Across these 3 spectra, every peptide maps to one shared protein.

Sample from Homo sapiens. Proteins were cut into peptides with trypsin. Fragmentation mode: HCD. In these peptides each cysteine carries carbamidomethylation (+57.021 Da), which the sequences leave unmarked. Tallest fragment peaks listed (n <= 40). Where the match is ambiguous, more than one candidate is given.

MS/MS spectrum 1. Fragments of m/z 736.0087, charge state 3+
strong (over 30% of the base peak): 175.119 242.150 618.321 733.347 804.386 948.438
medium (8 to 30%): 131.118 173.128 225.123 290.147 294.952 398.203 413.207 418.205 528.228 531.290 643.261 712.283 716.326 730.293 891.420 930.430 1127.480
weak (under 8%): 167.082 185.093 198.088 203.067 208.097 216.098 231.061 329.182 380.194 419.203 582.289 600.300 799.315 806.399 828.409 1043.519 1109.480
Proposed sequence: LQSSPSLDDDSLGSAN[Deamidated]SLQDR (firm)
Assignments:
175.119 y1 +R
290.147 y2 +D
418.205 y3 +Q
531.290 y4 +L
618.321 y5 +S
733.347 y6 +N[Deamidated]
804.386 y7 +A
891.420 y8 +S
948.438 y9 +G
242.150 b2 +LQ
329.182 b3 +S
600.300 b6 +SPS
828.409 b8 +LD
716.326 y6-NH3
930.430 y9-H2O
1043.519 y10-H2O
225.123 b2-NH3
398.203 b4-H2O
582.289 b6-H2O
1127.480 b11-H2O
167.082 SP-H2O internal
185.093 SP internal
198.088 QS-H2O internal
203.067 DS internal
216.098 QS internal
231.061 DD internal
413.207 PSLD internal
528.228 PSLDD internal
643.261 PSLDDD internal

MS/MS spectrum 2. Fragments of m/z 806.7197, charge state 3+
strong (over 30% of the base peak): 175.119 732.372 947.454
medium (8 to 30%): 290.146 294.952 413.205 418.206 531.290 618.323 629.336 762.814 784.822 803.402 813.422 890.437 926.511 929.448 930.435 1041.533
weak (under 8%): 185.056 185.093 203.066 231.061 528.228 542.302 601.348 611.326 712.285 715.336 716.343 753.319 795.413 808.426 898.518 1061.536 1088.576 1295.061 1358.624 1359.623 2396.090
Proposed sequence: GRLQSSPSLDDDSLGSANSLQDR (firm)
Assignments:
175.119 y1 +R
290.146 y2 +D
418.206 y3 +Q
531.290 y4 +L
618.323 y5 +S
732.372 y6 +N
803.402 y7 +A
890.437 y8 +S
947.454 y9 +G
542.302 b5
629.336 b6 +S
813.422 b8 +PS
926.511 b9 +L
1041.533 b10 +D
1358.624 b13 +DDS
715.336 y6-NH3
929.448 y9-H2O
930.435 y9-NH3
1359.623 y13-H2O
611.326 b6-H2O
795.413 b8-H2O
898.518 a9
185.056 DS-H2O internal
185.093 SP internal
203.066 DS internal
231.061 DD internal
413.205 PSLD internal
528.228 PSLDD internal

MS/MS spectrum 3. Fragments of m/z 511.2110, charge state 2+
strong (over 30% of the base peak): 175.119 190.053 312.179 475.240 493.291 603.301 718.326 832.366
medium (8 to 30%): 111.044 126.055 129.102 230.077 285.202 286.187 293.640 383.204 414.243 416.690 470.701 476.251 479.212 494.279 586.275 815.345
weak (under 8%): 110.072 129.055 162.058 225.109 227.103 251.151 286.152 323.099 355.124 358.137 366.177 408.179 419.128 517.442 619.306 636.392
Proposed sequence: [Acetyl]-M[Oxidation]NDQYHR (firm)
Assignments:
175.119 y1 +R
312.179 y2 +H
475.240 y3 +Y
603.301 y4 +Q
718.326 y5 +D
832.366 y6 +N
416.690 y6++
190.053 b1 +[Acetyl]-M[Oxidation]
419.128 b3 +ND
586.275 y4-NH3
293.640 y4-NH3++
815.345 y6-NH3
408.179 y6-NH3++
355.124 b3-CH4SO
162.058 a1
479.212 precursor-CH4SO++
230.077 ND internal
358.137 NDQ internal
110.072 imm(H)

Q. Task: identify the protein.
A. pre-mRNA splicing regulator USH1G (USH1G, Q495M9).

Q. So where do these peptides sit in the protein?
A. MNDQYHR (1-7), GRLQSSPSLDDDSLGSANSLQDR (344-366), LQSSPSLDDDSLGSANSLQDR (346-366).

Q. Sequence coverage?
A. Coverage = 30/461 residues = 7%.